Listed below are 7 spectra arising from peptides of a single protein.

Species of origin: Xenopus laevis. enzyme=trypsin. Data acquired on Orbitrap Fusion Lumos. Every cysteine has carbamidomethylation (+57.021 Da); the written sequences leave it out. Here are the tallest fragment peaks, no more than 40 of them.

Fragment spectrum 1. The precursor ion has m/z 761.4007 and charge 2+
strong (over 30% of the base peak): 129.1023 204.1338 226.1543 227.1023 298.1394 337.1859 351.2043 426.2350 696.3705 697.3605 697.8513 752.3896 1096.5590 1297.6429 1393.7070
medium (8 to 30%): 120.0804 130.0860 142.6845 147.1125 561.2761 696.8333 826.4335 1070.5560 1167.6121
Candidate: KPEAPTTTPFTFGK - 0.99
Peak assignments:
120.08 imm. F
129.10 y1-H2O
130.09 y1-NH3
147.11 y1
204.13 y2
226.15 b2
227.10 int PE
298.14 int PEA
337.19 b3-H2O
351.20 y3
426.24 b4
696.37 y6
697.36 y13^2
752.39 precursor-H2O^2
826.43 b8
1070.56 b10
1096.56 y10
1167.61 y11
1393.71 y13

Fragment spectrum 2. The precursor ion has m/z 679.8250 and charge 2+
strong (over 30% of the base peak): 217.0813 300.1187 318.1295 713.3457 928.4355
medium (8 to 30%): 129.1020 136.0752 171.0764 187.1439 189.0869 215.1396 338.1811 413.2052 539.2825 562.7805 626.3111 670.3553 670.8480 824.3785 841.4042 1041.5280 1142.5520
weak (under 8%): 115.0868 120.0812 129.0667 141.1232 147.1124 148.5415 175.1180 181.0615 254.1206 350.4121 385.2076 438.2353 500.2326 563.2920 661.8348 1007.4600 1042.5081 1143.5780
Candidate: TDTLSQSSTSGFK - 0.99
Peak assignments:
120.08 imm. F
129.10 y1-H2O
147.11 y1
187.14 int TL-CO
189.09 a2
215.14 int TL
217.08 b2
300.12 b3-H2O
318.13 b3
413.21 b4-H2O
438.24 y4
500.23 b5-H2O
539.28 y5
562.78 y11-H2O^2
626.31 y6
713.35 y7
824.38 y8-NH3
841.40 y8
928.44 y9
1041.53 y10

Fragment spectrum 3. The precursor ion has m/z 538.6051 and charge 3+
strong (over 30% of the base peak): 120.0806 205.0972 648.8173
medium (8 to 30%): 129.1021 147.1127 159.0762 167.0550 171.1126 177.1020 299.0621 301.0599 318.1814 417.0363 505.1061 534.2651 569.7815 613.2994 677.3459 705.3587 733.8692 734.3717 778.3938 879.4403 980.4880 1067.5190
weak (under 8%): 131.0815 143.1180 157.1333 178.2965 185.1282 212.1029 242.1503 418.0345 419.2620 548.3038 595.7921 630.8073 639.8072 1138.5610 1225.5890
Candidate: FGLASASTTTEESGKK - 0.99
Peak assignments:
120.08 imm. F
129.10 y1-H2O
131.08 int AS-CO
143.12 int GL-CO
147.11 y1
157.13 int LA-CO
159.08 int AS
171.11 int GL
177.10 a2
185.13 int LA
205.10 b2
242.15 int GLA
318.18 b3
419.26 y4
534.27 y10^2
548.30 y5
569.78 y11^2
613.30 y12^2
639.81 y13-H2O^2
648.82 y13^2
677.35 y6
705.36 y14^2
733.87 y15^2
734.37 y15^2+i
778.39 y7
879.44 y8
980.49 y9
1067.52 y10
1138.56 y11
1225.59 y12

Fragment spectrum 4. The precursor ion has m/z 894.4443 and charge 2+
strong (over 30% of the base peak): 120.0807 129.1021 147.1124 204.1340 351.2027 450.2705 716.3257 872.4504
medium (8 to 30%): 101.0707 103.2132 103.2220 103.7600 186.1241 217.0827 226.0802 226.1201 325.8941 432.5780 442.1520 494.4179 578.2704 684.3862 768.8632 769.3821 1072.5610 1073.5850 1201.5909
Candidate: TDQNKETVSTSFVFGK - 0.99
Peak assignments:
101.07 imm. Q
120.08 imm. F
129.10 y1-H2O
147.11 y1
186.12 y2-H2O
204.13 y2
217.08 b2
351.20 y3
442.15 b4-NH3
450.27 y4
716.33 b6
872.45 y8
1072.56 y10

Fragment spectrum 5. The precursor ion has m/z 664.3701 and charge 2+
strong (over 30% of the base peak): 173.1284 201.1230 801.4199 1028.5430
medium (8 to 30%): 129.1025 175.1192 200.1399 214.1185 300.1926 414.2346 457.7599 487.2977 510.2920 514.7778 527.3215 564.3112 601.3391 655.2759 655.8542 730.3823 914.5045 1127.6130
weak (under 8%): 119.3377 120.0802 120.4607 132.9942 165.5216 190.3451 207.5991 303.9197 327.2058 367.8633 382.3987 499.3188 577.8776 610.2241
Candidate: SLVNIAENPSKR - 0.99
Peak assignments:
173.13 a2
175.12 y1
201.12 b2
214.12 int VN
300.19 b3
414.23 b4
457.76 y8^2
487.30 y4
510.29 b5-NH3
514.78 y9^2
527.32 b5
564.31 y10^2
601.34 y5
655.85 precursor-NH3^2
730.38 y6
801.42 y7
914.50 y8
1028.54 y9
1127.61 y10

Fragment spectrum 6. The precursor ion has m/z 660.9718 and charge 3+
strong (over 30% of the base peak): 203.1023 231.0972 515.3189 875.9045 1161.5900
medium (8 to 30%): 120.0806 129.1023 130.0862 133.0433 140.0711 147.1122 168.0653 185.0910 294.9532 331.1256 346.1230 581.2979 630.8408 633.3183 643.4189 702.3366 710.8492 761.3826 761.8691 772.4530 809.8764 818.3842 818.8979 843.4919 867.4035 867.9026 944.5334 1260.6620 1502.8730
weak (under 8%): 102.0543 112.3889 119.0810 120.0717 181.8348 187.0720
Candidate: TEDNTCVGCTAEKPGTIK - 0.99
Peak assignments:
102.05 imm. E
129.10 y1-H2O
130.09 y1-NH3
133.04 imm. C(cam)
147.11 y1
203.10 a2
231.10 b2
331.13 int DNT
346.12 b3
515.32 y5
581.30 y11^2
630.84 y12^2
643.42 y6
702.34 y13-NH3^2
710.85 y13^2
761.38 y14^2
772.45 y7
809.88 y15-NH3^2
818.38 y15^2
843.49 y8
867.40 y16-NH3^2
867.90 y16-NH3^2+i
875.90 y16^2
944.53 y9
1161.59 y11
1260.66 y12

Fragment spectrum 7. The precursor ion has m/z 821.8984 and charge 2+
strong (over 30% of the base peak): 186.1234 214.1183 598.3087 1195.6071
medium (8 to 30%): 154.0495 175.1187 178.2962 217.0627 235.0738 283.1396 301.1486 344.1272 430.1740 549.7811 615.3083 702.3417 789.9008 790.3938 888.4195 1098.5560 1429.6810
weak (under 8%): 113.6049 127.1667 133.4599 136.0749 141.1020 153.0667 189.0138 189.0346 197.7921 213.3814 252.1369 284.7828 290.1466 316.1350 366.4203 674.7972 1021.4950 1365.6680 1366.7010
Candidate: NVSM[Oxidation]PPLWSPEVDR - 0.99
Peak assignments:
175.12 y1
186.12 a2
214.12 b2
217.06 int SM[Oxidation]-H2O
235.07 int SM[Oxidation]
283.14 b3-H2O
290.15 y2
301.15 b3
430.17 b4-H2O
549.78 y9^2
598.31 y10^2
615.31 y5
702.34 y6
789.90 precursor-CH4SO^2
888.42 y7
1098.56 y9
1195.61 y10
1429.68 y12

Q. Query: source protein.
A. Nuclear pore complex protein Nup153 (nup153.S, A0A1L8FSD4).